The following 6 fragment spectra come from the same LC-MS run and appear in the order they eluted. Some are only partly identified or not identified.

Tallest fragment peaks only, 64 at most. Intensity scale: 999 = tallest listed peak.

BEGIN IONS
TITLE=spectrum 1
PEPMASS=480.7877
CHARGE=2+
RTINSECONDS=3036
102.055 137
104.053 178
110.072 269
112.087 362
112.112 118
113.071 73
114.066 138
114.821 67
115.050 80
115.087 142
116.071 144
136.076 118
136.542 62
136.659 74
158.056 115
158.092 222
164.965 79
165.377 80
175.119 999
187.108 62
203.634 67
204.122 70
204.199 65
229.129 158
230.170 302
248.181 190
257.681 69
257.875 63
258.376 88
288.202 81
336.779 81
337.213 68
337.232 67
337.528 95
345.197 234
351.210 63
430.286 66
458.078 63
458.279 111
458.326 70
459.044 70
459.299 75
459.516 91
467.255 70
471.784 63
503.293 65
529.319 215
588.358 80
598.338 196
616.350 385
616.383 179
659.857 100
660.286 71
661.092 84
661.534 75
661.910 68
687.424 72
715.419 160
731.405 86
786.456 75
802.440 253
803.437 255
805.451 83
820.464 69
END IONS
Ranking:
  (+229.16)-DLASVAR: 95%
Elemental formula: C38[13C]4H74N11[15N]O13; Monoisotopic mass: 959.5603 Da; Cleavages seen: 6 of 6
Explained peaks: imm. R-NH3 112.087, y1-NH3 158.092, y1 175.119, y2-NH3 229.129, whole tag 230.170, b1 345.197, a2 430.286, b2 458.279, prec-H2O++ 471.784, y5 503.293, b3 529.319, a4 588.358, b4-H2O 598.338, b4 616.350, y6 616.383, a5 687.424, b5 715.419, b6 786.456

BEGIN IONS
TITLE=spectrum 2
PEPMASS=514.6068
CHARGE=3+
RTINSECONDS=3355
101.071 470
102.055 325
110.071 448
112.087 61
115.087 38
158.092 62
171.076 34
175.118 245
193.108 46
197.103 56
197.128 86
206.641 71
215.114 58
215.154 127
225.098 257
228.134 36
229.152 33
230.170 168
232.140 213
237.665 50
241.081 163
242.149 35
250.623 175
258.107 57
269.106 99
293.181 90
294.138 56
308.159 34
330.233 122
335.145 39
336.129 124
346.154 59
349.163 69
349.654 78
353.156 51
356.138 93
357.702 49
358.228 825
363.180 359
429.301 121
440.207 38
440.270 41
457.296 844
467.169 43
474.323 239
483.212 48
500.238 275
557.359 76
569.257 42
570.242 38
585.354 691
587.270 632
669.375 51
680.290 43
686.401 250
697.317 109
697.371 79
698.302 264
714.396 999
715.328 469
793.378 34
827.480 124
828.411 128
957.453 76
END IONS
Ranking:
  (+229.16)-QVQEIQSHMGR: 99%
Elemental formula: C61[13C]4H109N20[15N]O20S; Monoisotopic mass: 1540.7983 Da; Cleavages seen: 10 of 10
Explained peaks: imm. Q 101.071, imm. E 102.055, imm. H 110.071, imm. R-NH3 112.087, y1-NH3 158.092, y1 175.118, int SH-CO 197.103, y2-NH3 215.114, int SH 225.098, int VQ 228.134, whole tag 230.170, y2 232.140, int IQ 242.149, y4++ 250.623, int QE 258.107, int HM 269.106, y5++ 294.138, a1 330.233, int QSH-H2O 335.145, y3-NH3 346.154, y6-H2O++ 349.163, y6-NH3++ 349.654, int QSH 353.156, int SHM 356.138, b1 358.228, y3 363.180, a2 429.301, b2-NH3 440.270, b2 457.296, y4-NH3 483.212, y4 500.238, a3 557.359, y5-H2O 569.257, y5-NH3 570.242, b3 585.354, y5 587.270, a4 686.401, y6-H2O 697.317, b4-NH3 697.371, y6-NH3 698.302, b4 714.396, y6 715.328, b5 827.480, y7 828.411, y8 957.453

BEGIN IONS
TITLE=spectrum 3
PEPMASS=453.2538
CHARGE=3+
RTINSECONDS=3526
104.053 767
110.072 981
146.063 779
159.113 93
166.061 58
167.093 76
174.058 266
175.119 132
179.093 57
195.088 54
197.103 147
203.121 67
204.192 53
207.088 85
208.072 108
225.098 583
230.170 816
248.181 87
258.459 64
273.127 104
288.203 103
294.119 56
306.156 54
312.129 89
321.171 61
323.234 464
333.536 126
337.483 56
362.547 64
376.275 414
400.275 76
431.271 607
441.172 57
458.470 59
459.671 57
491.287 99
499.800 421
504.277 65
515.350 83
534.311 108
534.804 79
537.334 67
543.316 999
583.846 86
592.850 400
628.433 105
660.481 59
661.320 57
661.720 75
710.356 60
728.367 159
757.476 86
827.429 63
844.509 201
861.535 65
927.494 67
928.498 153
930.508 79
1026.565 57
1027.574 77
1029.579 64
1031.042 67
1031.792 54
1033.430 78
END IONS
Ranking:
  (+42.01)-MVSHSELRK(+229.16): 99%
Elemental formula: C55[13C]4H101N16[15N]O17S; Monoisotopic mass: 1356.7387 Da; Cleavages seen: 6 of 8
Explained peaks: imm. M 104.053, imm. H 110.072, a1 146.063, b1 174.058, int SH-CO 197.103, int SH-H2O 207.088, int SH 225.098, whole tag 230.170, b2 273.127, int SHS-H2O 294.119, int SHS 312.129, y3++ 323.234, y6+++ 333.536, y7+++ 362.547, y1 376.275, y5++ 431.271, int SHSE 441.172, y6-NH3++ 491.287, y6++ 499.800, y2-NH3 515.350, y7-H2O++ 534.311, y7-NH3++ 534.804, y7++ 543.316, y8-H2O++ 583.846, y8++ 592.850, y3-NH3 628.433, y4-NH3 757.476, y5-NH3 844.509, y5 861.535

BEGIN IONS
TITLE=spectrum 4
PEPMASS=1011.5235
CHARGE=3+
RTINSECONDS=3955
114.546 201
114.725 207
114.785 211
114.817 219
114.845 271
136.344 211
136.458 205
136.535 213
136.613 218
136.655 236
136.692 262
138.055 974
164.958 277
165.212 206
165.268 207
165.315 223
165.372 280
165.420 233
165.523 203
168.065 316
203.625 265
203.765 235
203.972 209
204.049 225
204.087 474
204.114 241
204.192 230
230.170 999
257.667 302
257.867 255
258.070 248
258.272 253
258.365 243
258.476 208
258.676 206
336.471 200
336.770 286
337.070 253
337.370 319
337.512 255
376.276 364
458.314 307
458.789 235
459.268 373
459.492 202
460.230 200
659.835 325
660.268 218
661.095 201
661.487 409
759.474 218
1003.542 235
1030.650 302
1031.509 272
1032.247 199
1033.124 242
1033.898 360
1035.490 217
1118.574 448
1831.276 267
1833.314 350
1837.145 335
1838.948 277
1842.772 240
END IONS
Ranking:
  (+229.16)-K(+229.16)GDEDDK(+229.16)GPPC(+57.02)GPVNC(+57.02)NEK(+229.16): 60%
  other: 40%
Explained peaks: whole tag 230.170, y1 376.276, b3 759.474, b5 1003.542, b6 1118.574

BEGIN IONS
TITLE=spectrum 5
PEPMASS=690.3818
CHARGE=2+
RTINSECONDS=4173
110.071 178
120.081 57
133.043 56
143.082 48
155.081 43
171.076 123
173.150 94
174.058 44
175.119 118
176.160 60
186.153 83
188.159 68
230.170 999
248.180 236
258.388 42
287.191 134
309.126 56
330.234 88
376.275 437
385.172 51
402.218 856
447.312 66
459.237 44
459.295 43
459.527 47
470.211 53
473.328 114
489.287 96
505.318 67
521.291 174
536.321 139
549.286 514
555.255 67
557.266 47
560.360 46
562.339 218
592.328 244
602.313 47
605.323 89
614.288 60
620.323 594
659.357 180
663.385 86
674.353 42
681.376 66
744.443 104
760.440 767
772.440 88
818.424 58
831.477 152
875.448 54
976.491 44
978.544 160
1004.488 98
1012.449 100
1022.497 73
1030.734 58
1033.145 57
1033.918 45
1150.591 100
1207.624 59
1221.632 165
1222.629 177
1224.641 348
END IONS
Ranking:
  (+229.16)-GDFAPTGEK(+229.16): 99%
Elemental formula: C56[13C]8H100N12[15N]2O19; Monoisotopic mass: 1378.7498 Da; Cleavages seen: 8 of 8
Explained peaks: imm. F 120.081, whole tag 230.170, b1 287.191, y1 376.275, int PTGE 385.172, b2 402.218, y2 505.318, a3 521.291, b3 549.286, y3 562.339, a4 592.328, b4-H2O 602.313, b4 620.323, y4 663.385, prec-H2O++ 681.376, y5 760.440, b6 818.424, y6 831.477, b7 875.448, a8 976.491, y7 978.544, b8 1004.488

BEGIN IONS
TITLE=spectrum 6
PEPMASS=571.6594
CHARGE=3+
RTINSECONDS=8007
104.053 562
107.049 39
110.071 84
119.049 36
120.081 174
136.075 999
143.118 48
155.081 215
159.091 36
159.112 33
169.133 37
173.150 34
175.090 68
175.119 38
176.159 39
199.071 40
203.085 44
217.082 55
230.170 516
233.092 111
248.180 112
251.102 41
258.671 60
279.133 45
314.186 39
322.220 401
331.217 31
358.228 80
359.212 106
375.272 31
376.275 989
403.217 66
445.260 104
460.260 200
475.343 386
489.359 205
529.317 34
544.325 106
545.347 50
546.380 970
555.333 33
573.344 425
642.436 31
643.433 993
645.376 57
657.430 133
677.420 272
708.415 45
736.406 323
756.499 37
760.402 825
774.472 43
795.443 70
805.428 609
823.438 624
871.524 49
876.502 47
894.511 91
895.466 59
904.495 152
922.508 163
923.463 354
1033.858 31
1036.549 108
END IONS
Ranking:
  (+229.16)-QSVTDYLMAVK(+229.16): 99%
Elemental formula: C71[13C]8H131N15[15N]2O22S; Monoisotopic mass: 1711.9584 Da; Cleavages seen: 10 of 10
Explained peaks: imm. M 104.053, imm. Y 136.075, int MA-CO 175.090, int TD-H2O 199.071, int MA 203.085, int TD 217.082, whole tag 230.170, b1 358.228, y1 376.275, b2 445.260, y2 475.343, b3 544.325, y3 546.380, b4 645.376, y4 677.420, b5 760.402, a6 895.466, b6 923.463, b7 1036.549
Likely also present: (+229.16)-ETLYSVM(+15.99)PGLK(+229.16) [z=3] - b2 460.260, y2 489.359, b3 573.344, y4 643.433, b4 736.406, b5 823.438, b6 922.508

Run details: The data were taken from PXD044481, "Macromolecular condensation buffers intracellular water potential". Material from Mus musculus was analysed. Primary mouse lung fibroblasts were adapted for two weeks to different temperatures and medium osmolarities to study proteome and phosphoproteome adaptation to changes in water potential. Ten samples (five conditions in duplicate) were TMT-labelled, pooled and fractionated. Lysis in urea, Lys-C/trypsin digestion, TMT10plex labelling, pooled, basic pH reverse-phase fractionation into 18 fractions, nanoLC-MS/MS on Q Exactive Plus, data-dependent acquisition. Experimental condition: material: primary lung fibroblasts; tmt channels: control, hypoosmotic, hyperosmotic, low temperature, high temperature (duplicates) mixed in one run. enzyme=trypsin. Note that fragmentation was by HCD.